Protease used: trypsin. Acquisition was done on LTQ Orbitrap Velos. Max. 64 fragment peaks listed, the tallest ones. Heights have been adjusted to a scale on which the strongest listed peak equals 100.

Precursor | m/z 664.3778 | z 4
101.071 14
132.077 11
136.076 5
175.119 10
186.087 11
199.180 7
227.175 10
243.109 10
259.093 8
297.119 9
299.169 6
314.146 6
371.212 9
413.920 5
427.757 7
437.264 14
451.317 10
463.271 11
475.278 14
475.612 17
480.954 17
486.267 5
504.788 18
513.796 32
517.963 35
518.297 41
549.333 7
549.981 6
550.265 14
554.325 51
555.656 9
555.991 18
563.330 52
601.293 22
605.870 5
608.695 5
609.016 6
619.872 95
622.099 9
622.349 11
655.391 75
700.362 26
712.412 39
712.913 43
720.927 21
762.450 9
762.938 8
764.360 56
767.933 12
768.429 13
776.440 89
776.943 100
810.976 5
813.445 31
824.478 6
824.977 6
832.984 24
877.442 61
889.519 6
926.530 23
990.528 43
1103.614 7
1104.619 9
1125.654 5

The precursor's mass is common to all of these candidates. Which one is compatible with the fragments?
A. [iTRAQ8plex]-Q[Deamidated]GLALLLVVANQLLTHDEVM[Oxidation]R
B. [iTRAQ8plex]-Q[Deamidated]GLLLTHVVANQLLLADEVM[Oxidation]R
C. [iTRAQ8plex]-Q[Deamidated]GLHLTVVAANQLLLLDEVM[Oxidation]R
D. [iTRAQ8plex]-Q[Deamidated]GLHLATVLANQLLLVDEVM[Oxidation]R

Choice D ([iTRAQ8plex]-Q[Deamidated]GLHLATVLANQLLLVDEVM[Oxidation]R).

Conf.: 95%
Peak assignments: 175.119 (y1 +R); 550.265 (y4 +EVM[Oxidation]); 764.360 (y6 +VD); 877.442 (y7 +L); 990.528 (y8 +L); 1103.614 (y9 +L); 371.212 (b4++); 427.757 (b5++ +L); 463.271 (b6++ +A); 513.796 (b7++ +T); 1125.654 (b8 +V); 563.330 (b8++); 619.872 (b9++ +L); 655.391 (b10++ +A); 712.412 (b11++ +N); 776.440 (b12++ +Q); 832.984 (b13++ +L); 889.519 (b14++ +L); 486.267 (y4-CH4SO); 601.293 (y5-CH4SO); 813.445 (y7-CH4SO); 926.530 (y8-CH4SO); 700.362 (y12-NH3++); 504.788 (b7-H2O++); 554.325 (b8-H2O++); 767.933 (b12-NH3++); 824.478 (b13-NH3++); 186.087 (int. AN); 199.180 (int. LL-CO); 227.175 (int. LL); 243.109 (int. NQ); 299.169 (int. LAN); 314.146 (int. ANQ); 101.071 (imm. Q); 712.913 (b11++ iso1); 768.429 (b12-NH3++ iso1); 776.943 (b12++ iso1); 824.977 (b13-NH3++ iso1); 1104.619 (y9 iso1)